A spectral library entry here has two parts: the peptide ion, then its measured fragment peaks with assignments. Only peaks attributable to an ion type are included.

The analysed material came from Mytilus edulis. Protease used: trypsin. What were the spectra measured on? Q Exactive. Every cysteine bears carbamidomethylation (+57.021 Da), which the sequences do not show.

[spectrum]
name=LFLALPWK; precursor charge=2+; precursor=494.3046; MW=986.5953
m/e	abundance	label
727.448	6	y6
614.365	12	y5
430.243	44	y3
412.234	4	y3-H2O
333.192	6	y2
284.139	12	PW internal
261.159	21	b2
256.143	4	PW-CO internal
233.164	42	a2
147.113	3	y1
130.086	4	y1-NH3
129.102	16	y1-H2O
120.081	56	immonium F
86.097	100	immonium L/I
84.081	6	immonium K-NH3
70.066	6	immonium P
Certainty: very strong